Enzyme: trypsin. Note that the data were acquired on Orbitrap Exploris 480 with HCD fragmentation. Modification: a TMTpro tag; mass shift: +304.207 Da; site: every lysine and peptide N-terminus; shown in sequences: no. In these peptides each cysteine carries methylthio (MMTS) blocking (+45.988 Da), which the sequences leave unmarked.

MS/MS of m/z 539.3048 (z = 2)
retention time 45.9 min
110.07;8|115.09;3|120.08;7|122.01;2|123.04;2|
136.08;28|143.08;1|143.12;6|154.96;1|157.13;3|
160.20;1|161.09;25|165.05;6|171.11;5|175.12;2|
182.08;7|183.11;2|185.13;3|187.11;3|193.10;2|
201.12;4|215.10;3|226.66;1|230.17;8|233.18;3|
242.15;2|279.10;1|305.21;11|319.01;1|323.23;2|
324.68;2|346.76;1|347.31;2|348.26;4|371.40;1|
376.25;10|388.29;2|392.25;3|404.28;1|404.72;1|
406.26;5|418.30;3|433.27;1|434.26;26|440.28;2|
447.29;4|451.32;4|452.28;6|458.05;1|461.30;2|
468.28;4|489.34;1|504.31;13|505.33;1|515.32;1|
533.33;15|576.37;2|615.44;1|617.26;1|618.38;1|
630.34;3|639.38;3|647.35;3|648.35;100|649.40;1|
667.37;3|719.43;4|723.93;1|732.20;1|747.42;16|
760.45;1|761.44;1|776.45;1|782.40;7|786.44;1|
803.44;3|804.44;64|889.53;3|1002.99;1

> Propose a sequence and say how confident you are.
EVDVGLAA, high, 99%

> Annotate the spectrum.
ion	m/z
y2-H2O	143.08
internal-GL-CO	143.12
internal-LA-CO	157.13
y2	161.09
internal-GL	171.11
internal-LA	185.13
internal-VD-CO	187.11
internal-VD	215.10
internal-GLA	242.15
whole tag	305.21
a1	406.26
b1	434.26
a2	505.33
b2-H2O	515.32
b2	533.33
b3-H2O	630.34
b3	648.35
a4	719.43
b4	747.42
a5	776.45
b5-H2O	786.44
b5	804.44

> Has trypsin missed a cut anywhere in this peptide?
Zero missed sites.